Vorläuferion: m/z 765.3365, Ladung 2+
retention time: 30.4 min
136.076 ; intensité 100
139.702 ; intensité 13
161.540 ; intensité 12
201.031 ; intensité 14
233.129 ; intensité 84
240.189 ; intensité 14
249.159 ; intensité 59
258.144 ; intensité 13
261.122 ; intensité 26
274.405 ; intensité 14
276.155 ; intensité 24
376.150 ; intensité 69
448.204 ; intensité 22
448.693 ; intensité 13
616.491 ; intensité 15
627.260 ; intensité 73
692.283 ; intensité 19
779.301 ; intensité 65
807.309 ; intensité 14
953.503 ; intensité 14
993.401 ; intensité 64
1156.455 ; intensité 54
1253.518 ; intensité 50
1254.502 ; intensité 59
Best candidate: LYPYDVSEDGDEK [high, 99%]
PTMs: none; Elemental formula: C67H96N14O27; Bond coverage: 7 of 12; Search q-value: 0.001; Species: Clostridioides difficile; Precursor neutral mass: 1528.658 Da; Stretches of unproven order: L1-Y2, D5-V6, E8-D9, G10-D11, E12-K13
Fragment annotation:
136.076 ; intensité 100 = Imm-Y
139.702 ; intensité 13 = none
161.540 ; intensité 12 = none
201.031 ; intensité 14 = none
233.129 ; intensité 84 = YP-CO internal
240.189 ; intensité 14 = none
249.159 ; intensité 59 = a2+
258.144 ; intensité 13 = y2-H2O+
261.122 ; intensité 26 = YP internal
274.405 ; intensité 14 = none
276.155 ; intensité 24 = y2+
376.150 ; intensité 69 = PYD internal
448.204 ; intensité 22 = y4+
448.693 ; intensité 13 = none
616.491 ; intensité 15 = none
627.260 ; intensité 73 = y11++
692.283 ; intensité 19 = y6+
779.301 ; intensité 65 = y7+
807.309 ; intensité 14 = none
953.503 ; intensité 14 = none
993.401 ; intensité 64 = y9+
1156.455 ; intensité 54 = y10+
1253.518 ; intensité 50 = y11+
1254.502 ; intensité 59 = b11+

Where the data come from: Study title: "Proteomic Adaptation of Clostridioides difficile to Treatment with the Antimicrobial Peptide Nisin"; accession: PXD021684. Sample from Clostridioides difficile 630. The sample: strain: 630Δerm; genotype: wild type; material: cells; medium: brain heart infusion; treatment: none (control, before nisin); time: 0 min; extract: membrane fraction; method: Q Exactive, top10 DDA. The enzyme used for digestion was trypsin. Fragmentation: HCD.